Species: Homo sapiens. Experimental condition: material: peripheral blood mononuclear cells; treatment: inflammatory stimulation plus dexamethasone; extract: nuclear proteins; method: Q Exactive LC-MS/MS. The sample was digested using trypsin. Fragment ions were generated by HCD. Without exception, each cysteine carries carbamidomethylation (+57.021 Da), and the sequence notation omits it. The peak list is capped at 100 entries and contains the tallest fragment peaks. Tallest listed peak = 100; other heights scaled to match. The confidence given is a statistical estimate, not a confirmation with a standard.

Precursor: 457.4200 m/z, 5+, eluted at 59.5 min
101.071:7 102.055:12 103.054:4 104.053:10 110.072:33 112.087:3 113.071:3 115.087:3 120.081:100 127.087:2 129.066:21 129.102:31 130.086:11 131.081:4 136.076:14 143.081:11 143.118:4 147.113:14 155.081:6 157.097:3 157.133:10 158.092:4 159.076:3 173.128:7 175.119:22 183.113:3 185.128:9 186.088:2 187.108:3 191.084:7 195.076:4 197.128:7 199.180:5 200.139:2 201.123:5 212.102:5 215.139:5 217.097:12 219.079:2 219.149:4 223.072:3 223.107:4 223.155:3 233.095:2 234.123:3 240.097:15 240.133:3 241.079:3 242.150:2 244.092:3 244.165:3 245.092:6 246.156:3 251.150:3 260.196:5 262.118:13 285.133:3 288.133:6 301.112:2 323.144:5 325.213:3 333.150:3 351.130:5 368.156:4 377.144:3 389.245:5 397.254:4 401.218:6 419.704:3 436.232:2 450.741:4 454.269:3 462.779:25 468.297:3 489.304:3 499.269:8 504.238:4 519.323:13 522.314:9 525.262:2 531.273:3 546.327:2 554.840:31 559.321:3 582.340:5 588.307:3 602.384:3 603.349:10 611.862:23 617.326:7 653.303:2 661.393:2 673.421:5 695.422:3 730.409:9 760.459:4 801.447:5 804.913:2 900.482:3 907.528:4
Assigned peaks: y1+ +K 147.11 | y2+ +I 260.20 | y3+ +H 397.25 | y4+ +A 468.30 | y5+ +N 582.34 | y6+ +L 695.42 | y13++ 804.91 | y1-H2O+ 129.10 | y1-NH3+ 130.09 | b2-H2O+ 240.10 | b2-NH3+ 241.08 | b3-H2O+ 368.16 | a1+ 102.06 | int LNAH 436.23 | imm(Q) 101.07 | imm(M) 104.05 | imm(H) 110.07 | imm(F) 120.08
Best hit: EQQASMEEKFHNELNAHIK
Chance of being right: 90%
Other contenders: none found
Mass error: -5.0 ppm
Matched intensity: 36%
Organism: Homo sapiens
Observed mass: 2282.064 Da